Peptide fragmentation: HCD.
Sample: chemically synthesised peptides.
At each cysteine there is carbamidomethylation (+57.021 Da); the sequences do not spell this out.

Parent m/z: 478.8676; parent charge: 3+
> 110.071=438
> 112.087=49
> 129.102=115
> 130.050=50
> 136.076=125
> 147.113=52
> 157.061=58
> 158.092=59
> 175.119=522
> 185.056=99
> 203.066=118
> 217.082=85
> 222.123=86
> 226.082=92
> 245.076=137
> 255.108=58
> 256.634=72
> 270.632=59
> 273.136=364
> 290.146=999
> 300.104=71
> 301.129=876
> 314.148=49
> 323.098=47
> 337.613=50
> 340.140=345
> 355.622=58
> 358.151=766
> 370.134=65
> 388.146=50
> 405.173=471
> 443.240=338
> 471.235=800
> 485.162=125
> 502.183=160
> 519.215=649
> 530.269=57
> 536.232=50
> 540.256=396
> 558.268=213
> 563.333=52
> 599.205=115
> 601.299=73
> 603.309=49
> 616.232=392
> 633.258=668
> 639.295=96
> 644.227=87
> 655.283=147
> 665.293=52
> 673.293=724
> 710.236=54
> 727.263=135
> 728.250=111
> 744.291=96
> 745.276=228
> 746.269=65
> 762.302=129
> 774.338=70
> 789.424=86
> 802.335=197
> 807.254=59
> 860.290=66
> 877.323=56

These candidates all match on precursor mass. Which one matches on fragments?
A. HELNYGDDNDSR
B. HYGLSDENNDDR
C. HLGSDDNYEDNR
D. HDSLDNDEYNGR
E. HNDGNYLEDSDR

B
Matching b and y ions: 1 for A, 13 for B, 1 for C, 1 for D and 2 for E.

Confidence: very high
Fragment assignments: y2 = 290.146; b2 = 301.129; b4 = 471.235; b3 = 358.151; b6 = 673.293; y5 = 633.258; y4 = 519.215; y1 = 175.119; y3 = 405.173; immonium H = 110.071; b5-H2O = 540.256; y5-NH3 = 616.232; a2 = 273.136; b3-H2O = 340.140; a4 = 443.240; y6-NH3 = 745.276; b5 = 558.268; b7 = 802.335; b6-H2O = 655.283; internal DE = 245.076; y6 = 762.302; immonium Y = 136.076; internal SD = 203.066; internal SD-H2O = 185.056; y6-H2O = 744.291; internal DE-CO = 217.082; a7 = 774.338; y1-NH3 = 158.092; b5-H2O++ = 270.632; a5 = 530.269; y7 = 877.323; y3-NH3 = 388.146; immonium R-NH3 = 112.087